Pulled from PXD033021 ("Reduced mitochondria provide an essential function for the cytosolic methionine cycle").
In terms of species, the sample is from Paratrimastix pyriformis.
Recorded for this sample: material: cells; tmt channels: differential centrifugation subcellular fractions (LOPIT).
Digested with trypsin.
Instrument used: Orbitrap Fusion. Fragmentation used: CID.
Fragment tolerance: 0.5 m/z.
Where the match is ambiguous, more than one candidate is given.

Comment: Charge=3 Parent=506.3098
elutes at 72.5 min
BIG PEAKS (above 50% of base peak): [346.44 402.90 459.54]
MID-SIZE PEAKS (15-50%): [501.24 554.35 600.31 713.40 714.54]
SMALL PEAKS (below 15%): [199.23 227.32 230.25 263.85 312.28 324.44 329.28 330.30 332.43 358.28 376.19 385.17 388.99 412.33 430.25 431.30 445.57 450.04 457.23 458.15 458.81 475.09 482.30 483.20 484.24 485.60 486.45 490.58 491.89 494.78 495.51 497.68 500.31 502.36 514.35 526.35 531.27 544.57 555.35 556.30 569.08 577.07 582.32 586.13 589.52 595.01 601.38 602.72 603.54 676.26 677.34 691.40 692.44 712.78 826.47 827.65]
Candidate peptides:
1. (+229.16)-QPVHILVATPGR (near certain, 99%)
Mods: a TMT 6/10/11-plex tag on the N-terminus
Molecular formula: C66[13C]4H118N19[15N]O17
Error: -0.8 ppm
Bonds covered: 8 of 11
Species: Paratrimastix pyriformis
Observed mass: 1515.908 Da
Ions assigned: y3 (329.28) | b4^2+ (346.44) | b1 (358.28) | b5^2+ (402.90) | y4 (430.25) | y4 isotope (431.30) | b6^2+ (459.54) | y9^2+ (482.30) | y5-H2O (483.20) | y5 (501.24) | y5 isotope (502.36) | b8^2+ (544.57) | b3 (554.35) | b3 isotope (555.35) | b9^2+ (595.01) | y6 (600.31) | y6 isotope (601.38) | b4 (691.40) | b4 isotope (692.44) | y7 (713.40) | y7 isotope (714.54) | y8 (826.47) | y8 isotope (827.65)